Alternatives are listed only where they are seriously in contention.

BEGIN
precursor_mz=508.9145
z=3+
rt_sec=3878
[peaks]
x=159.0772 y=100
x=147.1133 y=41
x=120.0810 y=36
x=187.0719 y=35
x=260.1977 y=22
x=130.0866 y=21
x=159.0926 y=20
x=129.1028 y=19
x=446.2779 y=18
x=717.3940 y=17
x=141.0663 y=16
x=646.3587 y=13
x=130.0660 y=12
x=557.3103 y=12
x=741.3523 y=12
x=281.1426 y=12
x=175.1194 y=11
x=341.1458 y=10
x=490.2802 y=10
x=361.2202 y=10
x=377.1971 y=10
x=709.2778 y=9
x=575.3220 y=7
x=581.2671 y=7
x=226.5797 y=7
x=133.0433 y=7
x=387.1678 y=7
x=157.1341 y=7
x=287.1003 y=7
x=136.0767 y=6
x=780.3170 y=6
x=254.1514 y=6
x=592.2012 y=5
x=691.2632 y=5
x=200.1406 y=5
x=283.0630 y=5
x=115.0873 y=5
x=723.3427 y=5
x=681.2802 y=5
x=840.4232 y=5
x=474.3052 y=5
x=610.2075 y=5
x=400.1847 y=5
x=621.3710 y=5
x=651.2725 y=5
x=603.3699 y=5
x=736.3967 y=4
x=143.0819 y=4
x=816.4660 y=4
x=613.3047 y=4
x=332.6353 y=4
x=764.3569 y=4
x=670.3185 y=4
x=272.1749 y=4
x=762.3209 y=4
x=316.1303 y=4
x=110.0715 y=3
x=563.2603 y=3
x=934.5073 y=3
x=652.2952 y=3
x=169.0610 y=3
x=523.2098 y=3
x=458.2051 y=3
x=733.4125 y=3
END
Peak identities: 147.1133 y1 +K, 260.1977 y2 +L, 446.2779 y3 +W, 575.3220 y4 +E, 646.3587 y5 +A, 717.3940 y6 +A, 816.4660 y7 +V, 187.0719 b2 +DA, 610.2075 b6, 709.2778 b7 +V, 129.1028 y1-18, 130.0866 y1-17, 557.3103 y4-18, 169.0610 b2-18, 592.2012 b6-18, 691.2632 b7-18, 159.0772 a2, 681.2802 a7, 115.0873 AA-28 internal, 143.0819 AA internal, 316.1303 EW internal, 387.1678 AEW internal, 458.2051 AAEW internal, 159.0926 W immonium
Matches:
* DALGNDVVAAEWLK with an aluminium ion in place of three protons (+23.958 Da); the site is not settled (confidence 90%)
Precursor neutral mass: 1523.722 Da

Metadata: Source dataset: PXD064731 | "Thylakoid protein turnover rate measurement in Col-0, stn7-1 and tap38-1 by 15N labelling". Sample species: Arabidopsis thaliana. Sample conditions: strain: Col-0; genotype: wild type; treatment: 15N metabolic labelling. Digestion protease: trypsin. Instrument and fragmentation method: Orbitrap Exploris 240, HCD.